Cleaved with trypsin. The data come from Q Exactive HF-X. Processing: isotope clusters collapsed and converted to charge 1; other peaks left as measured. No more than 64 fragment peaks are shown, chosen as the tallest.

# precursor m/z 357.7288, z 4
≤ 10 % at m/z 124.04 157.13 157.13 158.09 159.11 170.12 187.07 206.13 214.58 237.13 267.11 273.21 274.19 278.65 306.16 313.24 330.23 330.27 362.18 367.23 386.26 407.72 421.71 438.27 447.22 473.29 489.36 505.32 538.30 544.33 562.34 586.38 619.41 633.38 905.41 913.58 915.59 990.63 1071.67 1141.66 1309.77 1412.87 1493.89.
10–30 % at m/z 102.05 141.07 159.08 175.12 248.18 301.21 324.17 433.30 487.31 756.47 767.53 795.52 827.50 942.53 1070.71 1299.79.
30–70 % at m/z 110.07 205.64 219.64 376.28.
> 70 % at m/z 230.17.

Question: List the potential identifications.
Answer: (tmt)-AHK(tmt)AEGK(tmt) - firm, 99%

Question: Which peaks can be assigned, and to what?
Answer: immonium E = 102.05, immonium H = 110.07, b2 2+ = 219.64, cleaved tag = 230.17, a1 = 273.21, b1 = 301.21, y1 = 376.28, y2 = 433.30, b2 = 438.27, y5-NH3 2+ = 487.31, y3-H2O = 544.33, y3 = 562.34, y4 = 633.38, a3 = 767.53, b3 = 795.52, y5 = 990.63

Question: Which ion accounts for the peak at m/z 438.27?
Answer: m/z 438.27 is b2: the first 2 residues (AH), charge 1+.

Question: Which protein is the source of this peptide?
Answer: Peroxiredoxin-5, mitochondrial (PRDX5, P30044), residues 140 to 146.

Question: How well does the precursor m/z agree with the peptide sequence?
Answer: A theoretical m/z of 357.7289 puts the error at -0.3 ppm.

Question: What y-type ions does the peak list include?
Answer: y1, y2, y3, y4 and y5.